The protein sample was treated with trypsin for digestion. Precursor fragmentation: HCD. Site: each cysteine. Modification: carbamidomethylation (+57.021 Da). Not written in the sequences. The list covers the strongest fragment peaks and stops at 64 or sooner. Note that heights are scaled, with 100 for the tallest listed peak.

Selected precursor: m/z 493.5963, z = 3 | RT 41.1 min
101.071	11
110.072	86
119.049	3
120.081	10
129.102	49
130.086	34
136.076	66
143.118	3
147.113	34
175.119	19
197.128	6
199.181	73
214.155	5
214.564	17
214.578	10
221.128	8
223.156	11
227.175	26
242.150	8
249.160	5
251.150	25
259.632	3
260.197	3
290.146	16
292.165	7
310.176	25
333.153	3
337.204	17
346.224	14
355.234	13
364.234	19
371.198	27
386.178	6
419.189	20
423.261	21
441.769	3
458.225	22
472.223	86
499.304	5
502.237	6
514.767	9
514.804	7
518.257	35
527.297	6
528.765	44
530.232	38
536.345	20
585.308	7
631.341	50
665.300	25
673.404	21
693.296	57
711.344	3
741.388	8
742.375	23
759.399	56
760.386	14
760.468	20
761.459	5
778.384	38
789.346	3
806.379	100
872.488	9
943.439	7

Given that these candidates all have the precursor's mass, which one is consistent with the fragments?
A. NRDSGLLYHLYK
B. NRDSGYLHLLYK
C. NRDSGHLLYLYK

NRDSGYLHLLYK, candidate B. Tally of matched b and y ions: 7 for A, 14 for B and 7 for C.

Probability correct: 99%
Annotated peaks: y1 147.113, y2 310.176, y3 423.261, y4 536.345, y5 673.404, y5^2 337.204, b3 386.178, b5 530.232, b6 693.296, b7 806.379, b8 943.439, b8^2 472.223, b9^2 528.765, b10^2 585.308, y1-H2O 129.102, y1-NH3 130.086, y2-H2O 292.165, b7-NH3 789.346, a5 502.237, a6 665.300, a7 778.384, int LH-CO 223.156, int LH 251.150, int LHL 364.234, int YLHL 527.297, H immonium 110.072, Y immonium 136.076
Another precursor seems to contribute: LLQLVEDR, 2+, precursor 493.29. Ions: y1 175.119, b2 227.175, y2 290.146, b3 355.234, y3 419.189, y4 518.257, y5 631.341, y6 759.399, y7 872.488